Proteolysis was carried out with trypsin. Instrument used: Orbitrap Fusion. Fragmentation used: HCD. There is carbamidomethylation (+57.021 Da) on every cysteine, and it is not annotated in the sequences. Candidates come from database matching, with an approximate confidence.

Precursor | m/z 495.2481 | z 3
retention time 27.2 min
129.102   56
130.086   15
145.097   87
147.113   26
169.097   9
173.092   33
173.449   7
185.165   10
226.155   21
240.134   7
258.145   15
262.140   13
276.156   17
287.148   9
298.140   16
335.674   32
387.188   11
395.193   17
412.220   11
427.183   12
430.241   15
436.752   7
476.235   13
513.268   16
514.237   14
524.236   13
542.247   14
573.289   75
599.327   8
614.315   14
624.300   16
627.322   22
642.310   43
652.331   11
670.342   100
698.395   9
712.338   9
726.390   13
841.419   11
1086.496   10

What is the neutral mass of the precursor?
A neutral mass of 1482.722 Da follows from (m/z − 1.00728) × 3.

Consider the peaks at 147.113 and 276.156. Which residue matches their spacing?
A residue mass of 129.043, that of glutamate (E), matches the observed gap of 129.043.

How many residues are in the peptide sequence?
The peptide has 14 residues.

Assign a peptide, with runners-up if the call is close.
TAPKGETEPPAEEK, 99%

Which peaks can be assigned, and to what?
670.342 [y6]; 145.097 [a2]; 573.289 [y5]; 129.102 [y1-H2O]; 642.310 [int(PKGETE)]; 173.092 [b2]; 335.674 [y6^2+]; 147.113 [y1]; 226.155 [int(PK)]; 276.156 [y2]; 395.193 [int(EPPA)]; 298.140 [int(PAE)]; 513.268 [int(PKGET)]; 258.145 [y2-H2O]; 130.086 [y1-NH3]; 524.236 [int(PPAEE)]; 476.235 [y4]; 427.183 [int(PAEE)]; 652.331 [y6-H2O]; 412.220 [int(PKGE)]; 387.188 [y3-H2O]; 1086.496 [y10]; 287.148 [y5^2+]; 169.097 [int(AP)]